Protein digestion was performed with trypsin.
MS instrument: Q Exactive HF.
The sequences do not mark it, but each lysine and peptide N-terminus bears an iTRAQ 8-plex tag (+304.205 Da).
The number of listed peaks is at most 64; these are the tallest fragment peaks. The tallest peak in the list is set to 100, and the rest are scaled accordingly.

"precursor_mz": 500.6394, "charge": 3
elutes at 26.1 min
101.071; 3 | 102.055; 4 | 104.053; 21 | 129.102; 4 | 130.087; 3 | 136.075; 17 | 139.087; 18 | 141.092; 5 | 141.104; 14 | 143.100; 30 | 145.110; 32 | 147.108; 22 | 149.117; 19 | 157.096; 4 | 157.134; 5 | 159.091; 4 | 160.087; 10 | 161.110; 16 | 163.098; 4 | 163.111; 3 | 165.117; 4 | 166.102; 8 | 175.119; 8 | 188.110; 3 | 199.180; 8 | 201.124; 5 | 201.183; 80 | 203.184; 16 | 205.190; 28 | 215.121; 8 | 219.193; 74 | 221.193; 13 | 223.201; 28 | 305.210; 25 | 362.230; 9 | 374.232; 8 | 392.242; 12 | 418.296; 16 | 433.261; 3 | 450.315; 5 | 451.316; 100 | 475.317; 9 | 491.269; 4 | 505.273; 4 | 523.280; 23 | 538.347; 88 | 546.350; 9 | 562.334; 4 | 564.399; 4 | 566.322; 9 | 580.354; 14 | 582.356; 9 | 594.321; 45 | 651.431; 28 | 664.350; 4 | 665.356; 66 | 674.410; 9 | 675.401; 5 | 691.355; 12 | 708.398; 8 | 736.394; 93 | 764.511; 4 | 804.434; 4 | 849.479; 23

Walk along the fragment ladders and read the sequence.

Precursor (3+) at m/z 500.6394: neutral mass 1498.896 Da.

y-ion ladder, read starting at the C-terminus, from H2O plus a proton (19.018):
y1 451.316: +432.298 = K(+304.21)
y2 538.347: +87.031 = S
y3 651.431: +113.084 = L/I
y4 764.511: +113.080 = L/I
From the final y ion to the full peptide (MH+): 735.39 = a gap, not read here

From the N-terminus, the b series, with one proton (1.007) as its origin:
b1 392.242: +391.235 = S with the terminal +304.21
b2 523.280: +131.038 = M
b3 594.321: +71.041 = A
b4 665.356: +71.035 = A
b5 736.394: +71.038 = A
b6 849.479: +113.085 = L/I
Last b ion to MH+ minus water: 632.41 = a gap, not read here

Calculated mass 1498.900 Da; matched peptide SMAAALLSK. Telling L from I takes more than these masses.

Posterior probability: 0.99
Fragment assignments:
451.32: y1
736.39: b5
538.35: y2
665.36: b4
594.32: b3
651.43: y3
305.21: whole tag
849.48: b6
523.28: b2
104.05: imm(M)
392.24: b1
566.32: a3
708.40: a5
201.12: int. LS
505.27: b2-H2O
764.51: y4